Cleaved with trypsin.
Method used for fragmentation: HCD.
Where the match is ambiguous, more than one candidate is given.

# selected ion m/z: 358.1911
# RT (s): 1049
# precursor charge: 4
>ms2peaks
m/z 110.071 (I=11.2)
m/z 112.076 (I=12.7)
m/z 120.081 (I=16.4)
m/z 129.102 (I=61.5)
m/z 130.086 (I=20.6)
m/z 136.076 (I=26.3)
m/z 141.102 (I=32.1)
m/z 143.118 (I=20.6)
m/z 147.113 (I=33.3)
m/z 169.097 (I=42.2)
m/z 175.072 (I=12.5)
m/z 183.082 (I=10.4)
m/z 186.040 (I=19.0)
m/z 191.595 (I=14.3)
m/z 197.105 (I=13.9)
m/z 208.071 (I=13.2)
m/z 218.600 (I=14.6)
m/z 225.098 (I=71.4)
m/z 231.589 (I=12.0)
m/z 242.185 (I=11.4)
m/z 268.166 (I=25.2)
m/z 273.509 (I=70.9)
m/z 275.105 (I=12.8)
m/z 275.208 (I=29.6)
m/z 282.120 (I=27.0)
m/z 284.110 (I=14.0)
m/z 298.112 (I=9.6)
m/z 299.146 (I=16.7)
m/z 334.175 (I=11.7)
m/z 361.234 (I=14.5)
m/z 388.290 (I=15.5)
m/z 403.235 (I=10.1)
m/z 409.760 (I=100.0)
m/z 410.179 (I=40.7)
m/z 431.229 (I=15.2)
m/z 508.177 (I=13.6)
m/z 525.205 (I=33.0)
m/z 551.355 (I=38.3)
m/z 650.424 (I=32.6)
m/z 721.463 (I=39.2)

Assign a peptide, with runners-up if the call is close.
SHGQDSPAVYLKK [99%]

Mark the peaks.
110.071,immonium H
129.102,y1-18
130.086,y1-17
136.076,immonium Y
141.102,PA-28 internal
147.113,y1
169.097,PA internal
197.105,a2
225.098,b2
242.185,LK internal
268.166,PAV internal
273.509,y7^3
275.208,y2
282.120,b3
298.112,b6-17^2
334.175,AVY internal
361.234,y6^2
388.290,y3
409.760,y7^2
410.179,b4
431.229,PAVY internal
508.177,b5-17
525.205,b5
551.355,y4
650.424,y5
721.463,y6

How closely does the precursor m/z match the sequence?
Theory gives m/z 358.1913; the error is then -0.6 ppm.

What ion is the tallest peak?
You are looking at y7^2 at m/z 409.760, which corresponds to the last 7 residues (PAVYLKK), charge 2+.

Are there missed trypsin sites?
Yes; the enzyme missed 1, after K12.